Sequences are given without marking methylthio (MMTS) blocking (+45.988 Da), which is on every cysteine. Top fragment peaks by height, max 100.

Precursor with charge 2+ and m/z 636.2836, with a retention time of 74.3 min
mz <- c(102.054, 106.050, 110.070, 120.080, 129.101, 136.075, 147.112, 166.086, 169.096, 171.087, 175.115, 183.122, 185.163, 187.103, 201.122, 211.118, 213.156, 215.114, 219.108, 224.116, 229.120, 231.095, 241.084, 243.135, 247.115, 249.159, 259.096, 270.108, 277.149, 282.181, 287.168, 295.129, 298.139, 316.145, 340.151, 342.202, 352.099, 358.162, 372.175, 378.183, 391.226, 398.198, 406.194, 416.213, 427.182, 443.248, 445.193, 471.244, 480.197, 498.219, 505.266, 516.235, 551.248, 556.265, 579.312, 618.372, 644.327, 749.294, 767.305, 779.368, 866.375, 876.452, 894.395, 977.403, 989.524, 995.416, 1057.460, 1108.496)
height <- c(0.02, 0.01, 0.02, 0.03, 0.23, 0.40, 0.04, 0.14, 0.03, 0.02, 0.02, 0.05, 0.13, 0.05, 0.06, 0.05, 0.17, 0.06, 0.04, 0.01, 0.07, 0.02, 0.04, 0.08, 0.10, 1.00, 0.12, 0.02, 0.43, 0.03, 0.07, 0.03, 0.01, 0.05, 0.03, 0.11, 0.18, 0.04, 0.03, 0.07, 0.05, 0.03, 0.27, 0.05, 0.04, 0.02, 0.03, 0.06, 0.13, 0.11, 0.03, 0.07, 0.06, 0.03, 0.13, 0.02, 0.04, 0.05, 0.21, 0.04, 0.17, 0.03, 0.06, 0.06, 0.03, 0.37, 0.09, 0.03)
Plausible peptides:
1. YIEVESAKPCS 0.99
Modifications: only the fixed ones | Elemental formula: C54H86N12O19S2 | Calculated mass: 1270.5574 Da | Mass error: -3.7 ppm | Explained intensity: 54% | Backbone bonds with an ion: 7 of 10 | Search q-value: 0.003 | From protein: Cytochrome c domain-containing protein (HPBE_LOCUS26287, A0A183GUB8) | Organism: Heligmosomoides polygyrus | Order not shown by the fragments: E5-A7, P9-C10
Peak assignments:
* 102.054 = E immonium
* 106.050 = y1
* 136.075 = Y immonium
* 201.122 = EV-CO internal
* 229.120 = EV internal
* 243.135 = IE internal
* 249.159 = a2
* 340.151 = EVE-H2O internal
* 342.202 = IEV internal
* 352.099 = y3
* 358.162 = EVE internal
* 406.194 = b3
* 416.213 = ESAK internal
* 445.193 = EVES internal
* 471.244 = IEVE internal
* 480.197 = y4
* 505.266 = b4
* 749.294 = y7-H2O
* 767.305 = y7
* 866.375 = y8
* 977.403 = y9-H2O
* 995.416 = y9
* 1108.496 = y10

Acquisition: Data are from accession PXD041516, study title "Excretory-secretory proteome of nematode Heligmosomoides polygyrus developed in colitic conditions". Species: Heligmosomoides polygyrus bakeri. The sample: material: excretory-secretory products; time: L4 stage (6 days post infection). The digest was prepared with trypsin. Spectra were acquired on LTQ Orbitrap Elite.